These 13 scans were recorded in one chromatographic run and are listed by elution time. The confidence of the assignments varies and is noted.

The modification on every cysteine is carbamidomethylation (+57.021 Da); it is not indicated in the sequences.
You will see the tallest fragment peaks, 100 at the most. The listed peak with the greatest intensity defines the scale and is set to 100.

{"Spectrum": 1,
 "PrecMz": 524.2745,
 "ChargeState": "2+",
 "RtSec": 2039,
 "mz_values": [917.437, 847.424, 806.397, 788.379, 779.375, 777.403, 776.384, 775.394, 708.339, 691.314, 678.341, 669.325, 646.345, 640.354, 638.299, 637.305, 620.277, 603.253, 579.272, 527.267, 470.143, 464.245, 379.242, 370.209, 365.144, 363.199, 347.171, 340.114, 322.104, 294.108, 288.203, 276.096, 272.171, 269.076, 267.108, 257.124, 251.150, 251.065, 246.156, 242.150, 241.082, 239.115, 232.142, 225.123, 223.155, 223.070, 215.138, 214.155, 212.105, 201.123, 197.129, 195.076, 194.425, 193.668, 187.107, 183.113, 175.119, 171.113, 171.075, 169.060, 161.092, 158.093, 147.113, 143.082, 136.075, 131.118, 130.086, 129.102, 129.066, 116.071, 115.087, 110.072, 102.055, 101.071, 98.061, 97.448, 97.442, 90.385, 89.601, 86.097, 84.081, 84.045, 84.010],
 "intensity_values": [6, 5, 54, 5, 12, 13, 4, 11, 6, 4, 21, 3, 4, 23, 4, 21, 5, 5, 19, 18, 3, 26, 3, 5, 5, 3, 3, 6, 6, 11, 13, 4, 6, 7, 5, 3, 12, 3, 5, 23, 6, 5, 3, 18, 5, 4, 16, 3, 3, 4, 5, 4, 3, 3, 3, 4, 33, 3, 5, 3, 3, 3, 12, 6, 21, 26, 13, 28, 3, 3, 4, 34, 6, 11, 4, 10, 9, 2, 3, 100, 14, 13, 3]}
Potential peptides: unassigned

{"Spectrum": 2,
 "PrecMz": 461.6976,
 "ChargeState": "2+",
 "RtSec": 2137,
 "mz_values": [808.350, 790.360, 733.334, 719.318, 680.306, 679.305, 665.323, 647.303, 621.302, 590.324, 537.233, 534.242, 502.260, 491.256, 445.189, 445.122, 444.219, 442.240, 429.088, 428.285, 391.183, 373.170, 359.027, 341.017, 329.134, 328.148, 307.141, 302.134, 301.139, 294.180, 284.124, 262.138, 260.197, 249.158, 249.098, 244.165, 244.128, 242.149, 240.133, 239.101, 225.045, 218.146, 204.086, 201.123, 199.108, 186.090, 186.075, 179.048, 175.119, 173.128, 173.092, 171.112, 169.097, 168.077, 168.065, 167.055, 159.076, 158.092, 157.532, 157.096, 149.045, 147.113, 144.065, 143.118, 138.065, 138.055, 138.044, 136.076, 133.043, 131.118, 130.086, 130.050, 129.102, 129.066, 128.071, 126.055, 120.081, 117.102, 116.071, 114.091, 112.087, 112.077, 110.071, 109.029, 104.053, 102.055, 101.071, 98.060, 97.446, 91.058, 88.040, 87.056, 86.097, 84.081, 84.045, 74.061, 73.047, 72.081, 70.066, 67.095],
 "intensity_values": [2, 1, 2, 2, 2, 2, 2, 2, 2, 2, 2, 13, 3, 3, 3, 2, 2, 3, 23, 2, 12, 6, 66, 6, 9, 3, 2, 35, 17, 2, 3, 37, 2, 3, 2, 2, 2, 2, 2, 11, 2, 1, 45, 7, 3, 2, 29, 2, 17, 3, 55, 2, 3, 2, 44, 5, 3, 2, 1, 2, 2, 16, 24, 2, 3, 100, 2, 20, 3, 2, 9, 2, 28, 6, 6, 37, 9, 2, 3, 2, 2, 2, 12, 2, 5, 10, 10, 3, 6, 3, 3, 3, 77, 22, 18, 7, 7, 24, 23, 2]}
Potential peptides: unknown

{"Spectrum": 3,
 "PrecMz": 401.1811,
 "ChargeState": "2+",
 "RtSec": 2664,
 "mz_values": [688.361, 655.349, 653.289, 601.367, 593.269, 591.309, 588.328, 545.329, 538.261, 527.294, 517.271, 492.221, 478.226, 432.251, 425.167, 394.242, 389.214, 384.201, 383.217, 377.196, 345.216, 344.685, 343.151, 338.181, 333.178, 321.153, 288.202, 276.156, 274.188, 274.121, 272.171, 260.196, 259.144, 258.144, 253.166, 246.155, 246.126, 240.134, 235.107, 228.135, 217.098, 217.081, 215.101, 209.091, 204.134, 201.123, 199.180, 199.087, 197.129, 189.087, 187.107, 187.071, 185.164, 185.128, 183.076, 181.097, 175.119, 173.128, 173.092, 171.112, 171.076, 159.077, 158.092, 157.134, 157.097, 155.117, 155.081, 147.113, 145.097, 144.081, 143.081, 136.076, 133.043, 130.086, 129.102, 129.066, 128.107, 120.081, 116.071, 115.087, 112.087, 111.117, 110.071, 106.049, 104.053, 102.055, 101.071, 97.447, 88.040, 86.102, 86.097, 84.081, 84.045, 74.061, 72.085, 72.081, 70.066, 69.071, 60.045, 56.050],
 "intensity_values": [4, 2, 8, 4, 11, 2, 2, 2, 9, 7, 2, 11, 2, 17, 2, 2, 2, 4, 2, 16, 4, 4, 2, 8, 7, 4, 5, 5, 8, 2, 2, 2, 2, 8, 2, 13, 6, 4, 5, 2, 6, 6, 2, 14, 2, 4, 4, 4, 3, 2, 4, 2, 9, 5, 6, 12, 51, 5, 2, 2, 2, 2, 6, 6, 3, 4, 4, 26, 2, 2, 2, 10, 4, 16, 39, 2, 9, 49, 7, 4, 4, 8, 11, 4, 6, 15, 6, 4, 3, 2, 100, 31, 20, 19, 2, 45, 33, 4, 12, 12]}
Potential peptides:
#1 (pyro)-QPTDMAR (99%)
Matched peaks:
- 70.07: imm P
- 74.06: imm T
- 84.05: a1
- 88.04: imm D
- 101.07: imm Q
- 104.05: imm M
- 112.09: imm R-NH3
- 158.09: y1-NH3
- 175.12: y1
- 181.10: a2
- 209.09: b2
- 246.16: y2
- 377.20: y3
- 425.17: b4
- 492.22: y4
- 593.27: y5

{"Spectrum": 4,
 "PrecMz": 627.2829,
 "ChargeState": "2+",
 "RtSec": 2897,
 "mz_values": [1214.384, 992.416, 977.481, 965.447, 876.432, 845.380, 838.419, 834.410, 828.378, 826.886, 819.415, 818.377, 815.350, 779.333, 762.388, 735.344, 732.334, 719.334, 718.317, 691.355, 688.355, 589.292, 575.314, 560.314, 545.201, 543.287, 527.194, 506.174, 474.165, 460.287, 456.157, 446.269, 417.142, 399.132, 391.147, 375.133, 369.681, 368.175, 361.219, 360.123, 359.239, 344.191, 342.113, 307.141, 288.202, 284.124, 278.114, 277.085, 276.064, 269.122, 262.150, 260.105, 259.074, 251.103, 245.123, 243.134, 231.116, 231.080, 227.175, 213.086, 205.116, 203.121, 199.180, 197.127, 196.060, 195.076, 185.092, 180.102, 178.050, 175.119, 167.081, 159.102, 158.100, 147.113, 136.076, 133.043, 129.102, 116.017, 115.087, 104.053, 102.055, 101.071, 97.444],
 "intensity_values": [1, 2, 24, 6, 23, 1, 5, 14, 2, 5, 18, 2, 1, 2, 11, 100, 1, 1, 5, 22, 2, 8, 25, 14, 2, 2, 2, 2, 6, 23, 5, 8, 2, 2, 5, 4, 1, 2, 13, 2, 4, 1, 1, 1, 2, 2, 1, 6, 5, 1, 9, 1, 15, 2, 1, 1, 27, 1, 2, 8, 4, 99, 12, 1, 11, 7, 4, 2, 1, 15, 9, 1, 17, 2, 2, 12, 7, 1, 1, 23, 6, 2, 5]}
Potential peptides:
#1 EM(ox)TGGAMNSALR (99%)
Matched peaks:
- 102.06: a1
- 104.05: imm M
- 175.12: y1
- 213.09: b2-CH4SO
- 259.07: b2-H2O
- 260.11: GAM internal
- 277.09: b2
- 288.20: y2
- 359.24: y3
- 360.12: b3-H2O
- 417.14: b4-H2O
- 446.27: y4
- 474.17: b5-H2O
- 543.29: y5-NH3
- 545.20: b6-H2O
- 560.31: y5
- 691.36: y6
- 762.39: y7
- 819.42: y8
- 876.43: y9
- 977.48: y10

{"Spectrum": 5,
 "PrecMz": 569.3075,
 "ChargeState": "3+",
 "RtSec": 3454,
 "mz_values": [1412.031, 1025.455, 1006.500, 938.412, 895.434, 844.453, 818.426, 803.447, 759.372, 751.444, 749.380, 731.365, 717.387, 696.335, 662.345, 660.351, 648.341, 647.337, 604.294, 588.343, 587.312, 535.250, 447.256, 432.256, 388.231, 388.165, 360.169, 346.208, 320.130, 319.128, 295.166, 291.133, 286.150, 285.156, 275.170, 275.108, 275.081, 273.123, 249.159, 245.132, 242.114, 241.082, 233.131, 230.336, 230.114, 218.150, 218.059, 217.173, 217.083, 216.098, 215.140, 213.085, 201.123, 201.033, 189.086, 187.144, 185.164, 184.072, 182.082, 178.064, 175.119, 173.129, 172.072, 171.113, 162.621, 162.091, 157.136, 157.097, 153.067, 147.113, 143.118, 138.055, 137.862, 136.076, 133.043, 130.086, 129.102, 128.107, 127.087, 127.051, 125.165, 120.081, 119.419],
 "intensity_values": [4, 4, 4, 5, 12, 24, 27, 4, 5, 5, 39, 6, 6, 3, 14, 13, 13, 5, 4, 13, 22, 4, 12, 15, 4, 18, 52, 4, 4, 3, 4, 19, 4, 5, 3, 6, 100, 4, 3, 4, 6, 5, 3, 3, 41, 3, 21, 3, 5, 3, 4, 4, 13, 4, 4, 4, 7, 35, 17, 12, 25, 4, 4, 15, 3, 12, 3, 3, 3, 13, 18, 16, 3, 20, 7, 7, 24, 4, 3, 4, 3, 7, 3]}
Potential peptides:
#1 KGNVSTISGLSSQTAGAK (99%)
Matched peaks:
- 129.10: y1-H2O
- 130.09: y1-NH3
- 147.11: y1
- 201.12: y2-NH3
- 218.15: y2
- 275.17: y3
- 285.16: b6-H2O++
- 346.21: y4
- 447.26: y5
- 587.31: b6
- 662.35: y7
- 731.37: y8-H2O
- 749.38: y8
- 844.45: b9

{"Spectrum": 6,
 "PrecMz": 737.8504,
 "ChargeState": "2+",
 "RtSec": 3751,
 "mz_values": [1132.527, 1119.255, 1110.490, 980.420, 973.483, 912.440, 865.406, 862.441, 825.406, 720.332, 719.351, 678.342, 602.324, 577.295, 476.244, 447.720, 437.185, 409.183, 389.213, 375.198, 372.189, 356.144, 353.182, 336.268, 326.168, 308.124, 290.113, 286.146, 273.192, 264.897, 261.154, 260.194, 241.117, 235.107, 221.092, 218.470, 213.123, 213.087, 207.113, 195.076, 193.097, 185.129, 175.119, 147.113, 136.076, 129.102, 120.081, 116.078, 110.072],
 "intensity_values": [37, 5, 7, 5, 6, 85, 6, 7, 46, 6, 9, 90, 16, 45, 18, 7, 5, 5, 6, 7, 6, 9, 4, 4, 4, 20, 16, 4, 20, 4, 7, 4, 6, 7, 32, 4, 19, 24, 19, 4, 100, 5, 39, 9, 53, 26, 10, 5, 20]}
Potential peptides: not identified

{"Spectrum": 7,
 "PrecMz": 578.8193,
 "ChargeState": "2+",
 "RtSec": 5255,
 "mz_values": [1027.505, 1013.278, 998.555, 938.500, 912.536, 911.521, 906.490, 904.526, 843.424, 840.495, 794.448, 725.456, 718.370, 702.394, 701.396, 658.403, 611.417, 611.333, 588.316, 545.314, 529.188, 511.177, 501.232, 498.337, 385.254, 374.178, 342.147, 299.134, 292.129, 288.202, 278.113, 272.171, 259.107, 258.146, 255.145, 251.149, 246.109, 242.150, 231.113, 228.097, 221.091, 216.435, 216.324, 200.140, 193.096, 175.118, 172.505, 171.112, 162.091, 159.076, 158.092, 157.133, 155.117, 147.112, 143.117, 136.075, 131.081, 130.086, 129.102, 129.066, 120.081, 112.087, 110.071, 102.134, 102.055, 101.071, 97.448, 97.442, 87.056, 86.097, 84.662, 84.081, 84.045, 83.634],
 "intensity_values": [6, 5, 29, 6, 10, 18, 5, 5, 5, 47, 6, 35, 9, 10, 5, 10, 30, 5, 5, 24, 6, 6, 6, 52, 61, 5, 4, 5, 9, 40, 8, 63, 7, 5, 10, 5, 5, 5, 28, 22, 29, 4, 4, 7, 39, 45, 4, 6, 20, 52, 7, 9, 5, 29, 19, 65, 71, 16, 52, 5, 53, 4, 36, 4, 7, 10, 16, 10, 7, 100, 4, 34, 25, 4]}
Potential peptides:
#1 SASADNLILPR (99%)
Matched peaks:
- 86.10: imm L/I
- 87.06: imm N
- 112.09: imm R-NH3
- 131.08: a2
- 158.09: y1-NH3
- 159.08: b2
- 175.12: y1
- 228.10: b3-H2O
- 246.11: b3
- 255.15: y2-NH3
- 272.17: y2
- 299.13: b4-H2O
- 385.25: y3
- 498.34: y4
- 529.19: b6-NH3
- 611.42: y5
- 725.46: y6
- 840.50: y7
- 911.52: y8
- 998.56: y9

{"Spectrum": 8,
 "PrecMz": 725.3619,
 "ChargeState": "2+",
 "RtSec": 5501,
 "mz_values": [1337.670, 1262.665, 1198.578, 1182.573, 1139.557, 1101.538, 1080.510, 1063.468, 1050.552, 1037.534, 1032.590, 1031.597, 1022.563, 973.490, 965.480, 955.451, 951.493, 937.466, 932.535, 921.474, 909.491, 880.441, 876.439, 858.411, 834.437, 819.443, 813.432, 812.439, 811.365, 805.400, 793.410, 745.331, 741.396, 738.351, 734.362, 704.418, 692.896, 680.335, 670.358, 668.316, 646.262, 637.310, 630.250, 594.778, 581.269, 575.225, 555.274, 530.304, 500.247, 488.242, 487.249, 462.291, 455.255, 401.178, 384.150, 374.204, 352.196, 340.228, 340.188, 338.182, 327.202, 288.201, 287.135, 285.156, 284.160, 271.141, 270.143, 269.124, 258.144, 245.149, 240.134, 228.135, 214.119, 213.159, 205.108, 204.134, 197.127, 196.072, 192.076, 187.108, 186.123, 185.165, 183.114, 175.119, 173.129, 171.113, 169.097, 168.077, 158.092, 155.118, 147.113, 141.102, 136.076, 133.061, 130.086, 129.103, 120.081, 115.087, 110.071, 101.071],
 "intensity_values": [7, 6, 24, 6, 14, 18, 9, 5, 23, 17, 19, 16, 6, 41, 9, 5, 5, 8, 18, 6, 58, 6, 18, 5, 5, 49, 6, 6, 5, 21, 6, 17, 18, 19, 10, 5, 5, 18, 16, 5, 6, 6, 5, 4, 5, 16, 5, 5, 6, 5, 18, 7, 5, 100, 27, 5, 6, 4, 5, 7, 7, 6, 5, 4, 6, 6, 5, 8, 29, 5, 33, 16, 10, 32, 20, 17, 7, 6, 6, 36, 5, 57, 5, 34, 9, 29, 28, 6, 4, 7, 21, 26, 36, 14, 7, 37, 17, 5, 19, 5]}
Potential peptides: no confident match

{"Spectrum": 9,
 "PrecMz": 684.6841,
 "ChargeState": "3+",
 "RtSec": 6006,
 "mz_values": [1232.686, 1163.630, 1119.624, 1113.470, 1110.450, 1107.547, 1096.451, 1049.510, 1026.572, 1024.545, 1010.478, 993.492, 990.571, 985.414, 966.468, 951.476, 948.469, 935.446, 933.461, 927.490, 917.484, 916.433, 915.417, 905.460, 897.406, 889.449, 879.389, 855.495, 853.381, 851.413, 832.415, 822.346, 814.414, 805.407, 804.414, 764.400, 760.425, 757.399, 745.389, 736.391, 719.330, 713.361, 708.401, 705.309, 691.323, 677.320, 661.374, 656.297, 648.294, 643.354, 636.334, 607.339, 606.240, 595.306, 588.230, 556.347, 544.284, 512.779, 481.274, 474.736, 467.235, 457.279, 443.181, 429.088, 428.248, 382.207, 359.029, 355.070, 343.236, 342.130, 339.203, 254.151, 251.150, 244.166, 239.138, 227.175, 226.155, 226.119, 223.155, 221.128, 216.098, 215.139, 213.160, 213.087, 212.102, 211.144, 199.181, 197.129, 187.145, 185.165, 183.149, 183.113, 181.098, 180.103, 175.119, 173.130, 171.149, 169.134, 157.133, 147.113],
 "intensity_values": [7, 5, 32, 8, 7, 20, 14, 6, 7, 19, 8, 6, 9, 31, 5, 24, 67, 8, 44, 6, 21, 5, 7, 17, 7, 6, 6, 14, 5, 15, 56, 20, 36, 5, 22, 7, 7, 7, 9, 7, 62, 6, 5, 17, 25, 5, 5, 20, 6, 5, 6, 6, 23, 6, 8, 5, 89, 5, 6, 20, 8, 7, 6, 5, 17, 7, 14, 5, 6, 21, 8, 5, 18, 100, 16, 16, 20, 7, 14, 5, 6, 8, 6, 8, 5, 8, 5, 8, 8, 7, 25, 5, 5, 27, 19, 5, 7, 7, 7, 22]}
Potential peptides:
#1 GPEDSQTTVLPIGNVPASNR (90%)
Matched peaks:
- 175.12: y1
- 512.78: y10++
- 544.28: y5
- 643.35: y6
- 757.40: y7
- 814.41: y8
- 897.41: b9-H2O
- 915.42: b9
- 927.49: y9
- 1010.48: b10-H2O
- 1024.55: y10
- 1107.55: b11-H2O
- 1119.62: y11-H2O

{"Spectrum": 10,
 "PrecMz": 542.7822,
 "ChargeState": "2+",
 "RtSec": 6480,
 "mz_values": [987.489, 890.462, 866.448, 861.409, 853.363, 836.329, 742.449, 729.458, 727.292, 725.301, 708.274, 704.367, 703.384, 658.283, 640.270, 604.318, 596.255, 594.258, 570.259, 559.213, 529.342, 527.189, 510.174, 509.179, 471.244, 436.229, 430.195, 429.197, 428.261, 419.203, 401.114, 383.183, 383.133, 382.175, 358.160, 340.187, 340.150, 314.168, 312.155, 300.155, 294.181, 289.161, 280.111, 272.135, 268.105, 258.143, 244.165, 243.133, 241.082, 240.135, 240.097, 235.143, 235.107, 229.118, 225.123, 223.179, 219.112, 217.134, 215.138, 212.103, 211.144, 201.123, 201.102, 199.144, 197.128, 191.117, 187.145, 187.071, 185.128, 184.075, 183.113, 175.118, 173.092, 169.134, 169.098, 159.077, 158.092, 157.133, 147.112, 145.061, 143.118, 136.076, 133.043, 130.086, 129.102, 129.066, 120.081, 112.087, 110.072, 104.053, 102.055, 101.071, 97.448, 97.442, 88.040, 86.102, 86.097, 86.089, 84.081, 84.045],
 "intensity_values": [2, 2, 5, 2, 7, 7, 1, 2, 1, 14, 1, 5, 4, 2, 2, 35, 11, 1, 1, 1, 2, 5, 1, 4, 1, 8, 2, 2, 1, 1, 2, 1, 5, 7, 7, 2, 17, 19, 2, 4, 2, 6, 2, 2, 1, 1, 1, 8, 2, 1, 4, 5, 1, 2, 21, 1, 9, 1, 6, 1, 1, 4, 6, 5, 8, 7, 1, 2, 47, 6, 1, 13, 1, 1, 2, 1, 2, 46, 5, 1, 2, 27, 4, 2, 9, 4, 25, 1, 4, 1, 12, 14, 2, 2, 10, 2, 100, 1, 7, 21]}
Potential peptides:
#1 FAYVPFGAGR (45%)
Matched peaks:
- 112.09: imm R-NH3
- 120.08: imm F
- 136.08: imm Y
- 158.09: y1-NH3
- 175.12: y1
- 191.12: a2
- 201.10: b2-H2O
- 219.11: b2
- 382.18: b3
- 604.32: y6
- 703.38: y7
- 866.45: y8

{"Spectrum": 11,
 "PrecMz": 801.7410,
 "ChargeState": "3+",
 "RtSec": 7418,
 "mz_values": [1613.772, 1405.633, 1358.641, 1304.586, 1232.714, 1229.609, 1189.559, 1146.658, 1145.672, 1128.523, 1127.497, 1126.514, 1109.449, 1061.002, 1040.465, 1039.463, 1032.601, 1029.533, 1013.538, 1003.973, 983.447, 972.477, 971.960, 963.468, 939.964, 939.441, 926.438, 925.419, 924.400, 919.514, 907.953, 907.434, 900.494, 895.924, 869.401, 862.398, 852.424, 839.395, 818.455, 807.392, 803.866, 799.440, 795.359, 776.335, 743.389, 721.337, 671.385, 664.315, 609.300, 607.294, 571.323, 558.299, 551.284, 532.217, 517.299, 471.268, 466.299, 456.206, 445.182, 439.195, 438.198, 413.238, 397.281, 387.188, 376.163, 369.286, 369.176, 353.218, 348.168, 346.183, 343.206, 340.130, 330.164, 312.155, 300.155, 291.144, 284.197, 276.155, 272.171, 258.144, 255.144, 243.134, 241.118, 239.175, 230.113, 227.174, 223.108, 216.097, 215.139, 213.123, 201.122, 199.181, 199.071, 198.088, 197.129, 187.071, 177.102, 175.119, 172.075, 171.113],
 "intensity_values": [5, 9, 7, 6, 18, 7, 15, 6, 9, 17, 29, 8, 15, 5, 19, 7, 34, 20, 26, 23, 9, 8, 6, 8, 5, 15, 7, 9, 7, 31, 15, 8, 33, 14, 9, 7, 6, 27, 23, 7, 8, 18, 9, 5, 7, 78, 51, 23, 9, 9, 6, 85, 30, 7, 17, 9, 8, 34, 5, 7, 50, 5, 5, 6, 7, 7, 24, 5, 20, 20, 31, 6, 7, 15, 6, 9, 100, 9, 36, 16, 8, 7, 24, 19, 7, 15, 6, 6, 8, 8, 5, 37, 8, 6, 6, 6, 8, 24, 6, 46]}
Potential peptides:
#1 GLLIESLATM(ox)ETDNRPELQEK (99%)
Matched peaks:
- 171.11: b2
- 258.14: y2-H2O
- 276.16: y2
- 284.20: b3
- 312.16: IES-H2O internal
- 330.16: IES internal
- 369.29: a4
- 387.19: y3-NH3
- 397.28: b4
- 517.30: y4
- 743.39: y6
- 795.36: y13-NH3++
- 803.87: y13++
- 807.39: y14-CH4SO++
- 839.40: y14++
- 895.92: y15++
- 939.44: y16++
- 1003.97: y17++
- 1013.54: y8
- 1229.61: y10
- 1358.64: y11
- 1613.77: y14-CH4SO

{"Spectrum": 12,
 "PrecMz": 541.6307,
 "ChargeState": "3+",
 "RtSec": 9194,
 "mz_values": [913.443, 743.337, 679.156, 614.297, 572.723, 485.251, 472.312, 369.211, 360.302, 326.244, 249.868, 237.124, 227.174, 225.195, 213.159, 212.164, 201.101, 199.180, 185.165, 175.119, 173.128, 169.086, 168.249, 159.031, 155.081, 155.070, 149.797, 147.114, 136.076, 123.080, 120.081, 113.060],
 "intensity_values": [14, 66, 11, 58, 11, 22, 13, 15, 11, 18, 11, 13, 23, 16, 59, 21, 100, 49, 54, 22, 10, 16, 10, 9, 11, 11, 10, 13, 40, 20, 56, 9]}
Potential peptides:
#1 VLLLSSPGLEEFYR (99%)
Matched peaks:
- 120.08: imm F
- 136.08: imm Y
- 155.08: PG internal
- 175.12: y1
- 185.17: a2
- 199.18: LL-CO internal
- 213.16: b2
- 227.17: LL internal
- 326.24: b3
- 485.25: y3
- 614.30: y4
- 743.34: y5
- 913.44: y7

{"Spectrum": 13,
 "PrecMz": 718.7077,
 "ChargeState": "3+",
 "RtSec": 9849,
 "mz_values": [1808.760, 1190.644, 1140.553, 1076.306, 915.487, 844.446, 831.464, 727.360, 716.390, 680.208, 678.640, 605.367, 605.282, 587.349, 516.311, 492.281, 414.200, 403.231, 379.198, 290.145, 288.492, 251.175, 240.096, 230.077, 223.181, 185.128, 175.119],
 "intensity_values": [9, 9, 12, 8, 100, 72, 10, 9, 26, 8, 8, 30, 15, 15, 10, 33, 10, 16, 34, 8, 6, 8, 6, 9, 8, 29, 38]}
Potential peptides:
#1 ALINADELANDVAGAEALLDR (99%)
Matched peaks:
- 175.12: y1
- 185.13: b2
- 230.08: ND internal
- 290.15: y2
- 403.23: y3
- 414.20: INAD internal
- 516.31: y4
- 587.35: y5
- 716.39: y6
- 727.36: b7
- 844.45: y8
- 915.49: y9
- 1140.55: b11

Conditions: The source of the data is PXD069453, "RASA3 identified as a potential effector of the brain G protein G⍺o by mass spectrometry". The origin of the sample is Mus musculus. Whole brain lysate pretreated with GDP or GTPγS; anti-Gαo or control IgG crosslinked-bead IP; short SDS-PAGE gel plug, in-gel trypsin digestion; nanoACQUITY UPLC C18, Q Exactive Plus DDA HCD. The sample: material: whole brain lysate immunoprecipitate; treatment: anti-Gαo IP, GDP; dose: 100 µM nucleotide; extract: gel plug in-gel tryptic digest. Proteolytic enzyme: trypsin. Peptides were fragmented with HCD and the spectra were recorded on Q Exactive Plus.